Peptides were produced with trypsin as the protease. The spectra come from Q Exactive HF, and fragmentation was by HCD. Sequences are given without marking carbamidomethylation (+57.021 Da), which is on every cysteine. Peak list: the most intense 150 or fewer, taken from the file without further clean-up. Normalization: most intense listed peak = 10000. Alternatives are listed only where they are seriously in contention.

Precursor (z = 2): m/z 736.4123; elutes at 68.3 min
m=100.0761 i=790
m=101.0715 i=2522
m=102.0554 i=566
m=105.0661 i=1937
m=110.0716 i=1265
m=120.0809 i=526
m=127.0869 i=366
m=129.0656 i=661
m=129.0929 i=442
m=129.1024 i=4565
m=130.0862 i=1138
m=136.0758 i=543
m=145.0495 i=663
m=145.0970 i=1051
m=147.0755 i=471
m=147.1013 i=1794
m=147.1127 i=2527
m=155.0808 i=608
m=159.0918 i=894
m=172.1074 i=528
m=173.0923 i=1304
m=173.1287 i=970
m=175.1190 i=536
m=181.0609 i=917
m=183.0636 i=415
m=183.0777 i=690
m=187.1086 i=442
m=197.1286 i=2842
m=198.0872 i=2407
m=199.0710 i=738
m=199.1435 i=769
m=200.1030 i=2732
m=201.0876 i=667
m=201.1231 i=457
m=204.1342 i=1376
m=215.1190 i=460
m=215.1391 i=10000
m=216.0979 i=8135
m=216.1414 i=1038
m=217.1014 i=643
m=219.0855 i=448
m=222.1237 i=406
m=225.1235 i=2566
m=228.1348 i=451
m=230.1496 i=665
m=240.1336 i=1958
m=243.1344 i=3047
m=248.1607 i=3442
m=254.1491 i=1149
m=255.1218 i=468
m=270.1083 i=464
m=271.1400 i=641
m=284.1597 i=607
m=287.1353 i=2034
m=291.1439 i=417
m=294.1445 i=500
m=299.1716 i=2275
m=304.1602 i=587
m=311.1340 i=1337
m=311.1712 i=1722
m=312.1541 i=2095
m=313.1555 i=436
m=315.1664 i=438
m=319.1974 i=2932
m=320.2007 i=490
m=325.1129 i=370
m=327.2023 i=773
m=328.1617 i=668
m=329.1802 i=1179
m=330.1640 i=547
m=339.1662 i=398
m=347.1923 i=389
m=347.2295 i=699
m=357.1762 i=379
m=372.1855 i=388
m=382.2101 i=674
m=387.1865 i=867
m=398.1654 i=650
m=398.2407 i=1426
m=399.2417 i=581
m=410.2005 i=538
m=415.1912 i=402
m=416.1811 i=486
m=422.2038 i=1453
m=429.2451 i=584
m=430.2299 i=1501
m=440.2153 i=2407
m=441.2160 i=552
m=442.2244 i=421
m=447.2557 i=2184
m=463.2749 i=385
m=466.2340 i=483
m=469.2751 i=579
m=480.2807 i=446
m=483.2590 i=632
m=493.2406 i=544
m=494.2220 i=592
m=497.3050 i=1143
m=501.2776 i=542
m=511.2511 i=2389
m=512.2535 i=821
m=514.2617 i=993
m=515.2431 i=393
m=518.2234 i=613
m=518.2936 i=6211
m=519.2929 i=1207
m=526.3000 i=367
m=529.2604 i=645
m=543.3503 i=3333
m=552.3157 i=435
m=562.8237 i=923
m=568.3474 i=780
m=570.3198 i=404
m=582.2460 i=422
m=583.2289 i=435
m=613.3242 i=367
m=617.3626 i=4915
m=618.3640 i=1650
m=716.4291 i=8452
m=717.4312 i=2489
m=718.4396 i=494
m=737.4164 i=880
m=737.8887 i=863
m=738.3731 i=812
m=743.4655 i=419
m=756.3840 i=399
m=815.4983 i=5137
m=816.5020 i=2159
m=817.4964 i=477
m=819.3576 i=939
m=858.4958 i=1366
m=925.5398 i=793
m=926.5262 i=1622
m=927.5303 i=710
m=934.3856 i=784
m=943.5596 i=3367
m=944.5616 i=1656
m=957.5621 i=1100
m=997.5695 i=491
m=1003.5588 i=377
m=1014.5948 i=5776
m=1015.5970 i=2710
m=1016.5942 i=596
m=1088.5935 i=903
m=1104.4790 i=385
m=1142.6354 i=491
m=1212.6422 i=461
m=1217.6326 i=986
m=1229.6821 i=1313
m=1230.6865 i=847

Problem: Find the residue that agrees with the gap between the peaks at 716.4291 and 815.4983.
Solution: The interval measures 99.0692 and matches valine (V), residue mass 99.0684.

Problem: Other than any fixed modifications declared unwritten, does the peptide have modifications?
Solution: None to report.

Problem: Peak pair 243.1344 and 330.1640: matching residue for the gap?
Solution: Delta = 87.0296; match: serine (S) (residue mass 87.0320).

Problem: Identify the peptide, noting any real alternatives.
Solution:
* ELSQAQVVVAQATK (confidence 0.99)

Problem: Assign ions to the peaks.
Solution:
215.1391  a2
716.4291  y7
216.0979  SQ internal
518.2936  y5
1014.5948  y10
815.4983  y8
617.3626  y6
129.1024  y1-H2O
248.1607  y2
943.5596  y9
243.1344  b2
319.1974  y3
200.1030  QA internal
1015.5970  y10 13C
225.1235  b2-H2O
147.1127  y1
101.0715  Q immonium
717.4312  y7 13C
198.0872  SQ-H2O internal
440.2153  b4-H2O
511.2511  b5-H2O
299.1716  AQV internal
447.2557  y4
816.5020  y8 13C
312.1541  b3-H2O
287.1353  SQA internal
311.1712  LSQ-H2O internal
944.5616  y9 13C
618.3640  y6 13C
926.5262  y9-NH3
430.2299  y4-NH3
398.2407  AQVV internal
1229.6821  y12
173.0923  AT internal
519.2929  y5 13C
329.1802  LSQ internal
130.0862  y1-NH3
145.0970  AT-CO internal
216.1414  a2 13C
173.1287  LS-CO internal
562.8237  y11-H2O(2+)
1230.6865  y12 13C
512.2535  b5-H2O 13C
738.3731  b7-H2O
925.5398  y9-H2O
327.2023  QVV internal
199.1435  VV internal
927.5303  y9-NH3 13C
328.1617  QAQ internal
230.1496  y2-H2O
529.2604  b5
217.1014  SQ internal 13C
271.1400  AQA internal
155.0808  AT-H2O internal
1016.5942  y10 13C2
429.2451  y4-H2O
399.2417  AQVV internal 13C
102.0554  a1
441.2160  b4-H2O 13C
330.1640  b3
172.1074  QA-CO internal
718.4396  y7 13C2
997.5695  y10-NH3
320.2007  y3 13C
201.1231  LS internal
228.1348  QV internal
313.1555  b3-H2O 13C
415.1912  SQAQ internal
756.3840  b7
372.1855  AQAT internal
463.2749  y9-H2O(2+)

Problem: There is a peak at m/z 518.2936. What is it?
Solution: Assignment for m/z 518.2936: y5, i.e. the last 5 residues (AQATK), charge 1+.

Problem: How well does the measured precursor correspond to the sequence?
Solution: The theoretical m/z is 736.4094, which gives an error of +4.0 ppm.